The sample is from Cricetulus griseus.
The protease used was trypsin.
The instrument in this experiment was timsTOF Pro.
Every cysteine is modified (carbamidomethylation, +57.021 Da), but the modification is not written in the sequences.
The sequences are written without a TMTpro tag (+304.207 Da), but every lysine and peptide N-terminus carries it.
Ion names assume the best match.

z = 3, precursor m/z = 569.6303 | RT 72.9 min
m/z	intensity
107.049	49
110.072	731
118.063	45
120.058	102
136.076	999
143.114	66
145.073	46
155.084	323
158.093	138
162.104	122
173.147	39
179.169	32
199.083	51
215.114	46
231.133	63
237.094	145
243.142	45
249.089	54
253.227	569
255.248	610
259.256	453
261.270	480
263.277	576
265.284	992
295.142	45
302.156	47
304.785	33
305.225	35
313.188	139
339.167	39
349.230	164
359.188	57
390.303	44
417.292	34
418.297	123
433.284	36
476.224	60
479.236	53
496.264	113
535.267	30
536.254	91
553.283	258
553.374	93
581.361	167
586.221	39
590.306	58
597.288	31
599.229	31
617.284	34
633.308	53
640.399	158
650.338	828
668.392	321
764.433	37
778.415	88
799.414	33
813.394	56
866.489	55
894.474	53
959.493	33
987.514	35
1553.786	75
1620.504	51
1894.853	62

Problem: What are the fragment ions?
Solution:
y4	496.264
y5 +G	553.283
y6 +P	650.338
y7 +Y	813.394
b1 +L	418.297
b2 +Y	581.361
b3 +S	668.392
b5 +PE	894.474
y1-NH3	158.093
y4-NH3	479.236
y5-H2O	535.267
y5-NH3	536.254
y6-NH3	633.308
a1	390.303
a2	553.374
a3	640.399
a5	866.489
internal-PGPS	339.167
internal-PGPSH	476.224
immonium H	110.072
immonium Y	136.076

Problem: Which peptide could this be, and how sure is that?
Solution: LYSPEYPGPSHR (firm)